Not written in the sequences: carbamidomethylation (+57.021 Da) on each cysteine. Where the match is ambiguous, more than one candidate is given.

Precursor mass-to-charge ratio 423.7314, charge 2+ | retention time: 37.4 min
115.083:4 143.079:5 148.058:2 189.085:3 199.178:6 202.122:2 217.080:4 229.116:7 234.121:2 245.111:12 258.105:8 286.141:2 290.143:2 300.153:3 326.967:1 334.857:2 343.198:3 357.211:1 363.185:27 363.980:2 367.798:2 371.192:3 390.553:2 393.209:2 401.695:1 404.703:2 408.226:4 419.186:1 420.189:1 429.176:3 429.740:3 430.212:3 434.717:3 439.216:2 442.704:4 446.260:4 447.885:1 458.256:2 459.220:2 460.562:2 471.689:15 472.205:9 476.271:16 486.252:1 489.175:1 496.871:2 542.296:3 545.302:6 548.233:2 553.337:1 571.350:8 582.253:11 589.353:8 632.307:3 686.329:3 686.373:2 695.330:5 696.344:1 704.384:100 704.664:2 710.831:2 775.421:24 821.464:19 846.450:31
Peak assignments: 363.19 y3, 476.27 y4, 589.35 y5, 704.38 y6, 775.42 y7, 258.11 b3, 371.19 b4, 458.26 y4-H2O, 571.35 y5-H2O, 686.37 y6-H2O, 343.20 a4, 846.45 precursor, 189.09 int(SE-CO), 217.08 int(SE), 229.12 int(DL), 300.15 int(ADL)
Candidate: AADLISEK, 99%
Molecular formula: C36H63N9O14; Precursor error: -1.4 ppm; Source protein: Small ribosomal subunit protein uS11 (rps11, A0A1N5VW12); Species: Cuniculiplasma divulgatum; Residues whose order the peaks leave open: S6-K8

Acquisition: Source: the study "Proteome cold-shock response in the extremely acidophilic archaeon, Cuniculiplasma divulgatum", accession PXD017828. Sample species: Cuniculiplasma divulgatum. Sample details: strain: S5 (JCM 30642T); material: cells; medium: modified DSMZ medium 88. Cleavage enzyme: trypsin.